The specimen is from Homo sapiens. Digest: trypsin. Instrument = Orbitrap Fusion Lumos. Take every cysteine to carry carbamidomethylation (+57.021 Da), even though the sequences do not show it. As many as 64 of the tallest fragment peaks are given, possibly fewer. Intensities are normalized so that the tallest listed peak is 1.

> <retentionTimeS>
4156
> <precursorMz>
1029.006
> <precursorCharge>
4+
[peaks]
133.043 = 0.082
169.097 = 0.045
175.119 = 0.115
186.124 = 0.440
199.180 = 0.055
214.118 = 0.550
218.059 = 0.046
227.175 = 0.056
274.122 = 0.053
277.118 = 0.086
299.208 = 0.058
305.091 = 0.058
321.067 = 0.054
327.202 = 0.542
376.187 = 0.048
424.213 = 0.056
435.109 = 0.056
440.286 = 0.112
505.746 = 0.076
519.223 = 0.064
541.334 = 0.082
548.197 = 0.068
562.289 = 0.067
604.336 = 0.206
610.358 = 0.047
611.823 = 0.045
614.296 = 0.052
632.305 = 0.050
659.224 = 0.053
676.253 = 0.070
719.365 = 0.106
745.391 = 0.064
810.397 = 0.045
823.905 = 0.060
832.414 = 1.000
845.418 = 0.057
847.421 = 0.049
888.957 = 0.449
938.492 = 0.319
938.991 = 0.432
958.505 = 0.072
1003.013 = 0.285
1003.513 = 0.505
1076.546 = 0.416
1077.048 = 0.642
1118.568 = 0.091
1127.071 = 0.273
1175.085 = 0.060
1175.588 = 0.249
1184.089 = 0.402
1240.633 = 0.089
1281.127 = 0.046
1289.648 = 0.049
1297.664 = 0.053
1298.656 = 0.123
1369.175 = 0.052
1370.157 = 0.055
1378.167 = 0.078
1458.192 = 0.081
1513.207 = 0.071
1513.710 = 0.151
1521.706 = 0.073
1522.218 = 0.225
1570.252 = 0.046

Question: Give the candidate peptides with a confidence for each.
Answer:
* NVILTSGCIIGACCNLNTFEVIPENTVIYGADCLRR [99%]

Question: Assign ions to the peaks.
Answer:
| m/z | ion |
|---|---|
| 133.043 | imm C(cam) |
| 175.119 | y1 |
| 186.124 | a2 |
| 199.180 | internal IL-CO |
| 214.118 | b2 |
| 218.059 | internal GC |
| 227.175 | internal IL |
| 274.122 | internal CI |
| 277.118 | internal FE |
| 299.208 | a3 |
| 305.091 | internal SGC |
| 321.067 | internal CC |
| 327.202 | b3 |
| 376.187 | internal FEV |
| 424.213 | y7 2+ |
| 435.109 | internal CCN |
| 440.286 | b4 |
| 505.746 | y8 2+ |
| 541.334 | b5 |
| 548.197 | internal CCNL |
| 562.289 | y9 2+ |
| 604.336 | y4 |
| 610.358 | b6-H2O |
| 611.823 | y10 2+ |
| 719.365 | y5 |
| 823.905 | y14-NH3 2+ |
| 832.414 | y14 2+ |
| 845.418 | b8 |
| 847.421 | y7 |
| 888.957 | y15 2+ |
| 938.492 | y16 2+ |
| 938.991 | y16 2+ M+1 |
| 958.505 | b9 |
| 1003.013 | y17 2+ |
| 1003.513 | y17 2+ M+1 |
| 1076.546 | y18 2+ |
| 1077.048 | y18 2+ M+1 |
| 1127.071 | y19 2+ |
| 1175.085 | y20-H2O 2+ |
| 1175.588 | y20-NH3 2+ |
| 1184.089 | y20 2+ |
| 1240.633 | y21 2+ |
| 1297.664 | y22 2+ |
| 1513.207 | y26-NH3 2+ |
| 1513.710 | y26-NH3 2+ M+1 |
| 1521.706 | y26 2+ |
| 1522.218 | y26 2+ M+1 |

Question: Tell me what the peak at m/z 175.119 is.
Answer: Peak at m/z 175.119, assigned y1: the last residue (R), charge 1+.